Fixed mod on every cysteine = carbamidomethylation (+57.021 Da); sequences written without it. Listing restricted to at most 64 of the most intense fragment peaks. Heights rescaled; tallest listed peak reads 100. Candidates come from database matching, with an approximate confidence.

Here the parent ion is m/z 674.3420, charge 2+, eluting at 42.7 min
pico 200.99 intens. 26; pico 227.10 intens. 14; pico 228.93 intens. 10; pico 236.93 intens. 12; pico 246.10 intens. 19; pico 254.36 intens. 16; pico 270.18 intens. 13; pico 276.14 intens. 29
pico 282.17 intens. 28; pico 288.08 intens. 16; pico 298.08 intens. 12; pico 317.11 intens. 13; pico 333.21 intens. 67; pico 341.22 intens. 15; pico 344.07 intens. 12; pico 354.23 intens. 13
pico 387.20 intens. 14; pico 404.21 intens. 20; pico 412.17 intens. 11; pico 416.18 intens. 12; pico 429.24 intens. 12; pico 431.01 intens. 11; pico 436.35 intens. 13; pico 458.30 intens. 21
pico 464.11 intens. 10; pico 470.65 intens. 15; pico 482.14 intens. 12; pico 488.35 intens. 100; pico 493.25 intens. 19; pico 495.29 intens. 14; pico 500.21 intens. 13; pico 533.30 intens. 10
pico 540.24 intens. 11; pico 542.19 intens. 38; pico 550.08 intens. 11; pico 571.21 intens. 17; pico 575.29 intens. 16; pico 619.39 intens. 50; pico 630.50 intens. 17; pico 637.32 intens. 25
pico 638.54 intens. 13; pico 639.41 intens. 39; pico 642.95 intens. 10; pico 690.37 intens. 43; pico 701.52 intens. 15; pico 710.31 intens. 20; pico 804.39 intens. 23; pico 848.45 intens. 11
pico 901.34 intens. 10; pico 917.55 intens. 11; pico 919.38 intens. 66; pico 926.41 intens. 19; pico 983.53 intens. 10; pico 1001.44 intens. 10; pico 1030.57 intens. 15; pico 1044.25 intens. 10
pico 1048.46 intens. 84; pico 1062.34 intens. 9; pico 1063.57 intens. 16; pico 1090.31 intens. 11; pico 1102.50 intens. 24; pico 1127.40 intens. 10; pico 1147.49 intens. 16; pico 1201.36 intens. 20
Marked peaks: 1048.46 y10, 919.38 y9, 619.39 y6, 690.37 y7, 282.17 b3-H2O, 200.99 b2, 1102.50 b11, 804.39 y8, 404.21 y4, 246.10 y2, 926.41 b9-H2O, 1147.49 y11, 387.20 y4-NH3, 317.11 y3, 429.24 b4
Possible identities:
- VTVEDNASQSAVK	0.99
Theoretical neutral mass: 1346.6678 Da | Mass error: +1.2 ppm | Observed mass: 1346.669 Da | Residues the ladder does not order: V1-T2, S8-Q9, V12-K13

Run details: The sample originates from Leishmania donovani. Conditions of this sample: strain: HU3; material: promastigote cells; time: mid-logarithmic growth phase; medium: RPMI with 10% fetal bovine serum and hemin. Digest: trypsin. The instrument in this experiment was LTQ Orbitrap Velos. Fragment masses are of low resolution, good to about 0.5 m/z.